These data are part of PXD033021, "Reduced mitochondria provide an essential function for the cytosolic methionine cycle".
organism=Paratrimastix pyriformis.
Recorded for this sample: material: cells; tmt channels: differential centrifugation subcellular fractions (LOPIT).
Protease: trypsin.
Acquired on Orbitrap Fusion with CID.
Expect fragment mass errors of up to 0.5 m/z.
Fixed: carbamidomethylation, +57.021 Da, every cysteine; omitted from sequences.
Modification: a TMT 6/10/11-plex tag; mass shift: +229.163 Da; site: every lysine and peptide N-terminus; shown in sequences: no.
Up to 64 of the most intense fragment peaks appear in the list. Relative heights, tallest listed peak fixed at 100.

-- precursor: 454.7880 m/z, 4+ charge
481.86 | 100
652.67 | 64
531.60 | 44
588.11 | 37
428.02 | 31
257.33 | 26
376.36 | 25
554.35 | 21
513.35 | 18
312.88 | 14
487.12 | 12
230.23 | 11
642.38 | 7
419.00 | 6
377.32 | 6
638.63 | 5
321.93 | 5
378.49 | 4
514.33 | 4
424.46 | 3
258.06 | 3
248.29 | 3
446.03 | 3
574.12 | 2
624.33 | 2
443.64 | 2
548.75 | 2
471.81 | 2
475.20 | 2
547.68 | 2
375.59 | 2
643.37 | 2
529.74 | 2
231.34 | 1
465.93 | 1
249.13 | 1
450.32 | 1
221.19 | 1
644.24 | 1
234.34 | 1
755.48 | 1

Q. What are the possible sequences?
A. FLKDVLEHK, 0.99

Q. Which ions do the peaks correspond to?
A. y1 at 376.36; y2 at 513.35; y2^2+ at 257.33; y3 at 642.38; y3^2+ at 321.93; y5^2+ at 428.02; b3^2+ at 424.46; b4^2+ at 481.86; b5^2+ at 531.60; b6^2+ at 588.11; b7^2+ at 652.67; y3-18 at 624.33; y5-18^2+ at 419.00; y2 13C at 514.33; y3 13C at 643.37

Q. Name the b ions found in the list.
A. b3, b4, b5, b6 and b7.

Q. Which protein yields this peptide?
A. 60S ribosomal protein L17 (PAPYR_9560, A0ABQ8UDM6), residues 53 to 61.

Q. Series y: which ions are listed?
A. y1, y2, y3 and y5.